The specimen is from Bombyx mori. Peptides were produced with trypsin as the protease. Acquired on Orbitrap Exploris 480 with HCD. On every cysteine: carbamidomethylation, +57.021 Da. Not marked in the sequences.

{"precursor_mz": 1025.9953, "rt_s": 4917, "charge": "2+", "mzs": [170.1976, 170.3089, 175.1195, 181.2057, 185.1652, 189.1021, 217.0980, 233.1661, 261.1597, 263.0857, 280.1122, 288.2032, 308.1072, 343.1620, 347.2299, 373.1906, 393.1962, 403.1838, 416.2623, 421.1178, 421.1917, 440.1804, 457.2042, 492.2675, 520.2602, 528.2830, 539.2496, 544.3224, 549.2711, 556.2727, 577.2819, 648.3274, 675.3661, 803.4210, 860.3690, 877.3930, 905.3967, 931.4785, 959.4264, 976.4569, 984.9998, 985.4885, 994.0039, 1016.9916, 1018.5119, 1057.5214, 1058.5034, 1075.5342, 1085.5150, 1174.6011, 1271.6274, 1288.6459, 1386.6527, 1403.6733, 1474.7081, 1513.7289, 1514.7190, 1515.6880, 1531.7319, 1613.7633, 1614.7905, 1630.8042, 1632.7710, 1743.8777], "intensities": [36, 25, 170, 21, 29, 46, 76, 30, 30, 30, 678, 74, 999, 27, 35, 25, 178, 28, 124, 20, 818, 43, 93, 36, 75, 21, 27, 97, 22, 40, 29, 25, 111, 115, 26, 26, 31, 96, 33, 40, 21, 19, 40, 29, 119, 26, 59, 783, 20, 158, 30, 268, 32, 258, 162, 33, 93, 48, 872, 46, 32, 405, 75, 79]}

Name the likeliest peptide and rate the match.
- CFIVGADNVGSQQMQQIR (confidence 0.99)

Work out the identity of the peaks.
175.12 is y1 | 288.20 is y2 | 416.26 is y3 | 544.32 is y4 | 675.37 is y5 | 803.42 is y6 | 931.48 is y7 | 1018.51 is y8 | 1075.53 is y9 | 1174.60 is y10 | 1288.65 is y11 | 1403.67 is y12 | 1474.71 is y13 | 1531.73 is y14 | 1630.80 is y15 | 1743.88 is y16 | 308.11 is b2 | 421.19 is b3 | 520.26 is b4 | 577.28 is b5 | 877.39 is b8 | 976.46 is b9 | 1057.52 is y9-H2O | 1058.50 is y9-NH3 | 1271.63 is y11-NH3 | 1386.65 is y12-NH3 | 1513.73 is y14-H2O | 1514.72 is y14-NH3 | 1613.76 is y15-NH3 | 403.18 is b3-H2O | 860.37 is b8-NH3 | 959.43 is b9-NH3 | 280.11 is a2 | 393.20 is a3 | 492.27 is a4 | 1016.99 is parent-H2O++ | 233.17 is internal FI-CO | 261.16 is internal FI | 343.16 is internal VGAD

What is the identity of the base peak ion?
The annotation at m/z 308.1072 is b2, which stands for the first 2 residues (CF), charge 1+.

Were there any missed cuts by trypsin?
Missed cleavages: none.

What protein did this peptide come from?
60S acidic ribosomal protein P0 (RpP0, Q5UAU1), residues 27 to 44; the same sequence is also encoded elsewhere (other genes: 1).

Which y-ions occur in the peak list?
y1, y2, y3, y4, y5, y6, y7, y8, y9, y10, y11, y12, y13, y14, y15 and y16.